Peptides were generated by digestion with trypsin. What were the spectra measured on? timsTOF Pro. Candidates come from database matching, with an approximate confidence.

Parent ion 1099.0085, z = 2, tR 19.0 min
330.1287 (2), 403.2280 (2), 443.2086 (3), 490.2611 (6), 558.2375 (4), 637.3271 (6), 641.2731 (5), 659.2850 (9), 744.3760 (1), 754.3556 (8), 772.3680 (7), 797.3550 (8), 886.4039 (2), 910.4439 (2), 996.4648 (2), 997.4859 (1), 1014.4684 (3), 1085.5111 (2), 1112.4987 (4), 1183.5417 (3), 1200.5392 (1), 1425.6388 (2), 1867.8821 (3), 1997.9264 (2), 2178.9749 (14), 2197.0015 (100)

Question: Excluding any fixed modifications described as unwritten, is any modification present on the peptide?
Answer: Yes: carbamidomethylation on C14.

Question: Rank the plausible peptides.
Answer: {"AEEIDTINQADSLC(cam)FSVER": "99%"}

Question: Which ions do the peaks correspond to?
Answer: y3 (403.23), y4 (490.26), y5 (637.33), y6 (797.36), y7 (910.44), y8 (997.49), y9 (1112.50), y10 (1183.54), y12 (1425.64), y16 (1867.88), b3 (330.13), b4 (443.21), b5 (558.24), b6 (659.29), b7 (772.37), b8 (886.40), b9 (1014.47), b10 (1085.51), b11 (1200.54), b6-H2O (641.27), b7-H2O (754.36), b9-H2O (996.46), a7 (744.38), p (2197.00)

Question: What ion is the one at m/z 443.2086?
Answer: The ion b4 gives the peak at m/z 443.2086; it corresponds to the first 4 residues (AEEI), charge 1+.

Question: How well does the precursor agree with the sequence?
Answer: Theoretical m/z = 1099.0075, thus error = +0.9 ppm.

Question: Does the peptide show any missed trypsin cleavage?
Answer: Zero missed sites.